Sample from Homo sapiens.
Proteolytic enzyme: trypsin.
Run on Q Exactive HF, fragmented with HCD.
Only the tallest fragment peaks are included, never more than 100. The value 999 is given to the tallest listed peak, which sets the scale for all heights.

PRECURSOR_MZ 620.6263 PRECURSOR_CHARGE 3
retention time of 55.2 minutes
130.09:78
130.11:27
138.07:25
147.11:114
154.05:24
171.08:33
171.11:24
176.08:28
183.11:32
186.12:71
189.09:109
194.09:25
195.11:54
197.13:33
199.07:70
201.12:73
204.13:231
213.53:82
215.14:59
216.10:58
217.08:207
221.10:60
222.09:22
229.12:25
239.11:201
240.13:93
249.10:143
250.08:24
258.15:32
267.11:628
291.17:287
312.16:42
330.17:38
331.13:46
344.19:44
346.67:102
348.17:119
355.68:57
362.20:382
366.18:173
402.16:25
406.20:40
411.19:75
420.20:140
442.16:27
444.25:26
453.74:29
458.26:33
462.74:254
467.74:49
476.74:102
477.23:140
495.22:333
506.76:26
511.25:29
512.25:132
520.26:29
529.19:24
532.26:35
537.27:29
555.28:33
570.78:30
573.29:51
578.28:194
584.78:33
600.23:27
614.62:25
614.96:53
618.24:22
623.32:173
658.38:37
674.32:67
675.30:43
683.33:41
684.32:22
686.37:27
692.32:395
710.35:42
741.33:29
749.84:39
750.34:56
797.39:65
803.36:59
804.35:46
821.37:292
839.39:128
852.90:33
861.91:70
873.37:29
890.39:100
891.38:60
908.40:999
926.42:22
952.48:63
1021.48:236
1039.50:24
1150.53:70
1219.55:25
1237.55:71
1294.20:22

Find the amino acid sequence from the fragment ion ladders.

The precursor m/z of 620.6263 at charge 3+ translates to a neutral mass of 1858.857 Da.

y series (read from the C-terminus; start 19.018, water plus a proton):
y1 147.11: +128.09 = K
y2 204.13: +57.02 = G
y3 291.17: +87.04 = S
y4 362.20: +71.03 = A
y5 477.23: +115.03 = D
y6 578.28: +101.05 = T
y7 692.32: +114.04 = N
y8 821.37: +129.05 = E
y9 908.40: +87.03 = S
y10 1021.48: +113.08 = L/I
y11 1150.53: +129.05 = E
y12 1237.55: +87.02 = S
From the last y ion up to MH+: 622.31 = a gap, left open

For the b series, read from the N-terminus and start from a proton (1.007):
b2 267.11: +266.10 = a gap (could be E + H, in either order)
b3 366.18: +99.07 = V
b4 495.22: +129.04 = E
b5 623.32: +128.10 = K
b6 710.35: +87.03 = S
b7 839.39: +129.04 = E
b8 952.48: +113.09 = L/I
b9 1039.50: +87.02 = S

Partial sequence: [gap 266.10]VEKSELSENTDASGK. L is written for L/I.

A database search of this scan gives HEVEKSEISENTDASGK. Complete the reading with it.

HE accounts for the 266.10 gap (calc. 266.102).
The peptide's calculated mass is 1858.854 Da.

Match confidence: confident, 99%
Interpreted peaks: y9 (908.40), b2 (267.11), y7 (692.32), y4 (362.20), b4 (495.22), y8 (821.37), y3 (291.17), y10 (1021.48), y2 (204.13), int(SE) (217.08), y6 (578.28), b5 (623.32), b3 (366.18), b2-H2O (249.10), y5 (477.23), b7²⁺ (420.20), b7 (839.39), b3-H2O (348.17), y1 (147.11), int(SE-CO) (189.09), b8²⁺ (476.74), b6-H2O²⁺ (346.67), y9-H2O (890.39), int(EK-H2O) (240.13), y1-NH3 (130.09), b7-H2O²⁺ (411.19), int(IS) (201.12), y2-H2O (186.12), y12 (1237.55), int(SE-H2O) (199.07), y16²⁺ (861.91), y11 (1150.53), y15²⁺ (797.39), b8 (952.48), y9-NH3 (891.38), y8-H2O (803.36), int(NT) (216.10), b6²⁺ (355.68), b13²⁺ iso1 (750.34), precursor-NH3³⁺ (614.96), b8-H2O²⁺ (467.74), int(SEN) (331.13), y4-H2O (344.19), y7-NH3 (675.30), int(SEI-H2O) (312.16), b6 (710.35), y13²⁺ (683.33), b13²⁺ (749.84), int(SEI) (330.17), b10²⁺ (584.78), y16-H2O²⁺ (852.90), int(KSEI) (458.26), int(EK) (258.15), int(IS-H2O) (183.11), y10²⁺ (511.25), b9²⁺ (520.26), b13-NH3²⁺ (741.33), int(VEKS) (444.25), precursor-H2O³⁺ (614.62), int(EV) (229.12), int(NTDA) (402.16), y12-H2O (1219.55), b9 (1039.50)